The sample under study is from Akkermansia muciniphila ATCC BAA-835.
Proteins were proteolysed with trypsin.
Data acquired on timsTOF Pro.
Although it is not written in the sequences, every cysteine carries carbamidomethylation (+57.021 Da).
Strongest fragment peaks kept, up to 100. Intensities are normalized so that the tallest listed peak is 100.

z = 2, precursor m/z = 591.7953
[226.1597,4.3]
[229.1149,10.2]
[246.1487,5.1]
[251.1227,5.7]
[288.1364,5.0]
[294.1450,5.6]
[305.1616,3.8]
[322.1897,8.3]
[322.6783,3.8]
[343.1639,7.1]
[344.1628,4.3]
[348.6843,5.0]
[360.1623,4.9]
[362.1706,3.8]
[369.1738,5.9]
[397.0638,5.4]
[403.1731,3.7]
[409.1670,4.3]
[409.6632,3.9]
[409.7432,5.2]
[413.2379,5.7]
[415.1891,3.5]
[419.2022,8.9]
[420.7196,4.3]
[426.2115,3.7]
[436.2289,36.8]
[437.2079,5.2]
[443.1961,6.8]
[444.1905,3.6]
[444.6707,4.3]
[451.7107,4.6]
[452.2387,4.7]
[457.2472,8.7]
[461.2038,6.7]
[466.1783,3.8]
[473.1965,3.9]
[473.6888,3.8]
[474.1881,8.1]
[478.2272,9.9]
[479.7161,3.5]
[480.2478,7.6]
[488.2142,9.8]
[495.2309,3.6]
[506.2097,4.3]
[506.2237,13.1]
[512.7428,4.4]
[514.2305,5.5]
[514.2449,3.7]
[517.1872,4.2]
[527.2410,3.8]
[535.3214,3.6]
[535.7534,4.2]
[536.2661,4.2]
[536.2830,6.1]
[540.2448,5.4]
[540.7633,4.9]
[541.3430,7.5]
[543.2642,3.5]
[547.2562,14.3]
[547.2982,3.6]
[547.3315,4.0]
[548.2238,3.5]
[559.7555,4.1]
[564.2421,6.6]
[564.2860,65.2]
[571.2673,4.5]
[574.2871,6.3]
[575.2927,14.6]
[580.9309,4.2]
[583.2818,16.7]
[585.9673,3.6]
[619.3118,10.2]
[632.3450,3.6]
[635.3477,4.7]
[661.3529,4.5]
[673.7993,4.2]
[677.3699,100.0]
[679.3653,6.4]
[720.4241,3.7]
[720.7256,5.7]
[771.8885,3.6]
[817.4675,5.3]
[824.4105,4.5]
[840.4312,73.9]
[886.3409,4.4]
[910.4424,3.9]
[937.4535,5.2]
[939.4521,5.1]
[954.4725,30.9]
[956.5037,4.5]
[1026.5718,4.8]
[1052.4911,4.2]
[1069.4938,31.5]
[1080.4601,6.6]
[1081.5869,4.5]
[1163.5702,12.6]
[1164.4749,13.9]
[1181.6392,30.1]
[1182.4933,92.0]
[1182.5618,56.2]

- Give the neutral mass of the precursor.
  M = (m/z − 1.00728) × 2 = 1181.576 Da.

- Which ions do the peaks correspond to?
  y2 = 322.1897, y3 = 436.2289, y4 = 564.2860, y5 = 677.3699, y6 = 840.4312, y6(2+) = 420.7196, y7 = 954.4725, y8 = 1069.4938, b2 = 229.1149, b3 = 343.1639, b4 = 506.2237, b5 = 619.3118, y2-NH3 = 305.1616, y3-NH3 = 419.2022, y4-NH3 = 547.2562, y7-NH3 = 937.4535, y8-NH3 = 1052.4911, b4-H2O = 488.2142, a4 = 478.2272, p-NH3(2+) = 583.2818

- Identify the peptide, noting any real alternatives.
  1. LDNYLQNFR (confidence 99%)

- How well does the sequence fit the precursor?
  A theoretical m/z of 591.7987 puts the error at -5.8 ppm.

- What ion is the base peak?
  At m/z 677.3699 the ion is y5, which denotes the last 5 residues (LQNFR), charge 1+.